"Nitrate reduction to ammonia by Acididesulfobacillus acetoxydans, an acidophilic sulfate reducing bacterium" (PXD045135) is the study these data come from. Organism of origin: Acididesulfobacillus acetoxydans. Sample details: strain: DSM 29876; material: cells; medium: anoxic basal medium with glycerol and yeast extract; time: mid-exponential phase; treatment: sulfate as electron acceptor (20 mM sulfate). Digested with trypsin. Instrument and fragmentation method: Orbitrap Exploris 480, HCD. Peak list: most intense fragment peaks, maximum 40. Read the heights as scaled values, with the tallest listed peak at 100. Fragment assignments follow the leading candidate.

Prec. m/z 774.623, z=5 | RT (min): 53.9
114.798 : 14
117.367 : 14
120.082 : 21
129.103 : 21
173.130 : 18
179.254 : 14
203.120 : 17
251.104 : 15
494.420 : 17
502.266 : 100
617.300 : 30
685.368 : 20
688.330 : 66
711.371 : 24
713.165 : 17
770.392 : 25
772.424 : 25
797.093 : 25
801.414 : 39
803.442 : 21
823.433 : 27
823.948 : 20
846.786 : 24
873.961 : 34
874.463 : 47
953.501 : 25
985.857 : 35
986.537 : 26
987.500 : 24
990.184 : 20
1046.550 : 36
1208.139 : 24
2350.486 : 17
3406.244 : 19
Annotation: 502.266 -> y(4) | 688.330 -> y(6) | 874.463 -> b(16)^2+ isotope | 801.414 -> y(7) | 985.857 -> b(28)^3+ | 873.961 -> b(16)^2+ | 617.300 -> y(5) | 823.433 -> b(15)^2+ | 251.104 -> b(2)
Peptide: SYIDKARELGEALAQTPEIQSIKAAEAAILADPETR (confidence 60%)